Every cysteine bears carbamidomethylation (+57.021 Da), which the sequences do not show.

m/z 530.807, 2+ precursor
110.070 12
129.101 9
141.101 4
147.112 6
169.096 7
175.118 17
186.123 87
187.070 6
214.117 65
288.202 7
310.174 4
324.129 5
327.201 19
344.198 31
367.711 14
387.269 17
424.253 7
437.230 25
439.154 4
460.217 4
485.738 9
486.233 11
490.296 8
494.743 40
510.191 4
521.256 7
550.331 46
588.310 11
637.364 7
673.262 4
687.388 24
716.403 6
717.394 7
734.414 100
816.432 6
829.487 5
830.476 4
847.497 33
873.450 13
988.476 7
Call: NVLPFTNKK (confidence 99%)
Explained intensity: 56% | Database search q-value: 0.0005 | Taxon: Flavobacterium johnsoniae | Residues whose order the peaks leave open: N1-V2, T6-K8
Peak assignments:
129.101 → y1-18
147.112 → y1
186.123 → a2
214.117 → b2
310.174 → b3-17
327.201 → b3
367.711 → y6^2+
424.253 → b4
460.217 → internal-PFTN
490.296 → y4
588.310 → internal-PFTNK
637.364 → y5
716.403 → y6-18
717.394 → y6-17
734.414 → y6
829.487 → y7-18
830.476 → y7-17
847.497 → y7

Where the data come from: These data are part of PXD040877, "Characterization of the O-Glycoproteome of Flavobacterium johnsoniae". Sample species: Flavobacterium johnsoniae UW101. The peptides come from proteins digested with trypsin. Data were collected on Orbitrap Fusion Lumos.